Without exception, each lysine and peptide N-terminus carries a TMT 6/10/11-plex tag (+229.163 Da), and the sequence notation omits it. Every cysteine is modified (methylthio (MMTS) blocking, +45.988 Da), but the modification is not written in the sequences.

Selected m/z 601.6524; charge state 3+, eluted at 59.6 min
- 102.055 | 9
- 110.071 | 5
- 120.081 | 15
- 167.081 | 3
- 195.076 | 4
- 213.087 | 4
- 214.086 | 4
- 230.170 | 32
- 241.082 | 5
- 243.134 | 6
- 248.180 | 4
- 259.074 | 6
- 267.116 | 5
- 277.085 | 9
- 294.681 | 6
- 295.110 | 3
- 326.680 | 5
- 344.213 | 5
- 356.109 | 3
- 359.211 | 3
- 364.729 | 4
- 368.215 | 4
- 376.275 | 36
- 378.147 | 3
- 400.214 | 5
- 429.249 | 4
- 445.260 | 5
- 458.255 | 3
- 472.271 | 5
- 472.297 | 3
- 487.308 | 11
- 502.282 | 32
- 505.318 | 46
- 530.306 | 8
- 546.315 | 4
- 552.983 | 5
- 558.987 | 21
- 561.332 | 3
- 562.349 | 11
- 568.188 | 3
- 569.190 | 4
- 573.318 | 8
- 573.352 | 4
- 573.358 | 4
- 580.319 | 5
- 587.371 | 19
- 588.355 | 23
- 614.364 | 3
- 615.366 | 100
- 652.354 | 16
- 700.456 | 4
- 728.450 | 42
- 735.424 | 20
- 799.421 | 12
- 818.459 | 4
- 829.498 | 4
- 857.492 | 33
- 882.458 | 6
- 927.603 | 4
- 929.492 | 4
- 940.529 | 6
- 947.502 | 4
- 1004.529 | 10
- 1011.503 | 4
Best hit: NTGIIEM(ox)FM(ox)EK
Confidence: 99%
Modifications: oxidation on M7 and oxidation on M9
Formula: C73[13C]8H133N15[15N]2O24S2
Precursor mass error: -0.3 ppm
Matched intensity: 78%
Protein match: Myomesin-1 (Myom1, Q62234)
Organism: Mus musculus
Interpreted peaks:
102.055  immonium E
120.081  immonium F
230.170  whole tag
243.134  int(IE)
259.074  int(EM(ox)-H2O)
267.116  int(M(ox)F-CO)
277.085  int(EM(ox))
294.681  y3-CH4SO++
295.110  int(M(ox)F)
326.680  y3++
344.213  b1
368.215  y4-CH4SO++
376.275  y1
400.214  y4++
445.260  b2
487.308  y2-H2O
502.282  b3
505.318  y2
580.319  parent-CH4SO+++
587.371  a4
588.355  y3-CH4SO
615.366  b4
652.354  y3
700.456  a5
728.450  b5
735.424  y4-CH4SO
799.421  y4
829.498  a6
857.492  b6
882.458  y5-CH4SO
940.529  b7-CH4SO
1004.529  b7
1011.503  y6-CH4SO

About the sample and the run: The sample derives from Mus musculus. Experimental condition: strain: C57BL/6J; material: quadriceps muscle; extract: TiO2 phosphopeptide enrichment (acetyl-lysine flow-through); sex: male; mixed groups: young, aged, aged + Corylin, pooled reference. Proteolysis: trypsin. Source instrument: Orbitrap Fusion Lumos.